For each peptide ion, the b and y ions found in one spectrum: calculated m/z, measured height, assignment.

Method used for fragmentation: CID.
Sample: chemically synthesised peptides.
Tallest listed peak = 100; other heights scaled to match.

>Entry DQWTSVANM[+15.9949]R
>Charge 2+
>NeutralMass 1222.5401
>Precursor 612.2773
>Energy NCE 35
mz Abund label
175.119 1 y1
244.093 16 b2
322.154 4 y2
430.172 16 b3
436.197 23 y3
490.735 19 y8 2+
507.234 100 y4
531.220 18 b4
554.764 4 y9 2+
606.303 18 y5
693.335 32 y6
717.320 35 b6
788.357 10 b7
794.383 42 y7
902.400 2 b8
980.462 39 y8
1049.436 4 b9
//

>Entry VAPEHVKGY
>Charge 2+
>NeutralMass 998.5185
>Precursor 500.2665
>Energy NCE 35
mz Abund label
171.113 2 b2
182.081 5 y1
239.103 2 y2
367.198 2 y3
397.208 2 b4
409.730 4 b8 2+
415.214 100 y7 2+
450.732 6 y8 2+
466.266 1 y4
603.325 3 y5
633.336 1 b6
761.430 2 b7
818.452 10 b8
829.420 10 y7
//

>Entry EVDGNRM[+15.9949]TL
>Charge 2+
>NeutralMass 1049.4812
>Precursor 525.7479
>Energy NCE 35
mz Abund label
229.118 17 b2
233.150 24 y2
344.145 4 b3
354.179 9 y6 2+
380.185 15 y3
401.167 2 b4
409.677 4 b7 2+
411.692 100 y7 2+
460.201 46 b8 2+
461.227 15 y8 2+
515.210 4 b5
536.286 24 y4
650.329 11 y5
671.311 4 b6
707.350 35 y6
818.346 11 b7
822.377 89 y7
919.394 4 b8
//

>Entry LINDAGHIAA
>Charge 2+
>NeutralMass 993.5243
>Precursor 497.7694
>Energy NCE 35
mz Abund label
161.092 2 y2
227.175 23 b2
274.176 1 y3
341.218 6 b3
361.185 1 b7 2+
384.685 7 y8 2+
411.235 4 y4
417.727 8 b8 2+
441.227 5 y9 2+
453.246 67 b9 2+
456.245 7 b4
468.257 15 y5
527.282 5 b5
539.294 11 y6
584.304 1 b6
654.321 11 y7
721.363 5 b7
768.363 100 y8
834.447 11 b8
881.448 3 y9
905.484 4 b9
//

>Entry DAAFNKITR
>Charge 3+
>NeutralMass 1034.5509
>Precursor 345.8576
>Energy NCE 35
mz Abund label
175.119 6 y1
187.071 18 b2
258.108 5 b3
259.176 2 y4 2+
276.167 7 y2
316.198 6 y5 2+
324.161 4 b6 2+
380.703 2 b7 2+
389.251 30 y3
405.177 2 b4
425.251 100 y7 2+
431.227 2 b8 2+
460.769 3 y8 2+
//

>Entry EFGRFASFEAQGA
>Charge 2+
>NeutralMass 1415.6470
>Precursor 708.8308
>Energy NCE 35
mz Abund label
275.135 8 y3
277.118 5 b2
334.140 2 b3
346.172 12 y4
398.193 1 b7 2+
471.727 7 b8 2+
475.215 19 y5
490.241 6 b4
536.248 14 b9 2+
542.265 4 y10 2+
570.775 5 y11 2+
571.767 18 b10 2+
622.283 21 y6
635.796 100 b11 2+
637.309 63 b5
644.309 66 y12 2+
664.307 42 b12 2+
780.352 17 y8
795.378 22 b7
927.421 7 y9
942.447 42 b8
1071.489 36 b9
1083.522 1 y10
1140.543 7 y11
1142.526 31 b10
1270.585 3 b11
//

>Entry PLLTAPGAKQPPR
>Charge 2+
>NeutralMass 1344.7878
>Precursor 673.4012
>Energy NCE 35
mz Abund label
211.144 4 b2
324.228 7 b3
369.224 9 y3
425.276 11 b4
461.267 5 y9 2+
496.313 12 b5
497.283 9 y4
511.791 7 y10 2+
537.819 4 b11 2+
568.333 23 y11 2+
593.366 2 b6
624.875 5 y12 2+
625.378 9 y5
650.387 2 b7
696.415 2 y6
753.437 4 y7
849.519 2 b9
850.489 100 y8
921.526 18 y9
977.578 7 b10
1022.574 16 y10
1135.658 4 y11
//

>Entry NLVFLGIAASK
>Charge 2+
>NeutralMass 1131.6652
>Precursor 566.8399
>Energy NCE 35
mz Abund label
228.134 22 b2
234.145 6 y2
245.155 2 y5 2+
273.666 2 y6 2+
305.182 9 y3
327.203 40 b3
330.208 3 y7 2+
376.219 11 y4
403.742 3 y8 2+
453.276 18 y9 2+
474.271 18 b4
489.303 13 y5
509.818 18 y10 2+
546.325 63 y6
587.355 21 b5
644.377 13 b6
659.409 22 y7
757.461 20 b7
806.477 100 y8
828.498 11 b8
899.535 9 b9
905.545 76 y9
986.567 9 b10
1018.630 3 y10
//

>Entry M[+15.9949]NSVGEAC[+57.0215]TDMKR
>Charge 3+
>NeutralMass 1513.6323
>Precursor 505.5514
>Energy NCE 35
mz Abund label
175.119 5 y1
217.631 8 y3 2+
262.086 23 b2
275.144 3 y4 2+
303.214 3 y2
325.668 5 y5 2+
349.118 14 b3
405.683 24 y6 2+
434.254 41 y3
441.202 37 y7 2+
448.186 9 b4
534.234 91 y9 2+
549.281 10 y4
583.768 80 y10 2+
627.284 100 y11 2+
634.250 5 b6
650.329 7 y5
670.768 1 b12 2+
684.306 25 y12 2+
705.287 1 b7
810.360 6 y6
881.397 3 y7
1081.392 1 b10
//